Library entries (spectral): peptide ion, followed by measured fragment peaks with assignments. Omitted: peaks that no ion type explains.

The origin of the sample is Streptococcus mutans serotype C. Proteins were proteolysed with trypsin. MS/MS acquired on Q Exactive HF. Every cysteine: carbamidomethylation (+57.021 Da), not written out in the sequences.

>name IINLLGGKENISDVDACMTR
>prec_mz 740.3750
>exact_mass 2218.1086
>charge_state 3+
m/z|RelativeIntensity (%)|Ion
186.124|11.1|GK internal
199.180|70.1|a2
200.139|32.1|IN-CO internal
227.175|36.1|b2
228.134|31.7|IN internal
341.218|89.2|b3
426.307|12.1|a4
454.302|23.7|b4
567.237|18.2|y4
638.274|58.5|y5
753.299|61.6|y6
826.867|17.2|y15^2
852.368|43.5|y7
883.408|17.7|y16^2
967.395|34.3|y8
996.975|18.0|y18^2
1052.610|15.0|b10
1054.427|100.0|y9
1167.505|19.9|y10
1281.554|27.5|y11
1410.593|24.2|y12
$$$$
Conf.: 99%